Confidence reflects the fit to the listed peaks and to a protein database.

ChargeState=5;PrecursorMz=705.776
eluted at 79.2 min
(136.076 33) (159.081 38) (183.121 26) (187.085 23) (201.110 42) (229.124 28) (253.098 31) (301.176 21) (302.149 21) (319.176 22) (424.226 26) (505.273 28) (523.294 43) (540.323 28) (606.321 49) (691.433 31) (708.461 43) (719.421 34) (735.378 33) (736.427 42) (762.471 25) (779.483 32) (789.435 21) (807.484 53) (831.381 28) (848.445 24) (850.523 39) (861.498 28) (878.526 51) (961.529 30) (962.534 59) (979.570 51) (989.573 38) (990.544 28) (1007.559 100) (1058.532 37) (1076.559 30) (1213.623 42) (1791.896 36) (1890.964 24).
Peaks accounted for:
y3 +SGR: 319.176
y5 +SV: 505.273
y6 +T: 606.321
y8 +IE: 848.445
y9 +L: 961.529
y10 +D: 1076.559
y11 +H: 1213.623
y16: 1791.896
y17 +V: 1890.964
b5: 540.323
b8 +PVA: 807.484
b9 +A: 878.526
b10 +E: 1007.559
y3-NH3: 302.149
y4-NH3++: 201.110
b4-NH3: 424.226
b5-NH3: 523.294
b7-NH3: 719.421
b9-NH3: 861.498
b10-NH3: 990.544
a8: 779.483
a9: 850.523
a10: 979.570
Imm-Y: 136.076
Best candidate: QGVRVPVAAEVLDATGAVTGYTRHDLIETSVSGR
Certainty: 90%
Could also be: n/a
Elemental formula: C151H250N46O51; Calculated monoisotopic mass: 3523.8383 Da; Cleavages seen: 13 of 33; Protein: DNA-directed RNA polymerase subunit beta' (rpoC, Q8NT25); Organism: Corynebacterium glutamicum; Neutral mass: 3523.844 Da; Stretches of unproven order: Q1-V5, P6-A8, V11-A17, T19-R23, I27-E28, S30-V31, S32-R34

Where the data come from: Sample species: Corynebacterium glutamicum ATCC 13032. Recorded for this sample: strain: ATCC 13032; genotype: wild type; material: cells; medium: glucose minimal medium; time: late exponential phase; treatment: regular iron; dose: 36 µM iron. Cleaved with trypsin. MS/MS acquired on TripleTOF 6600.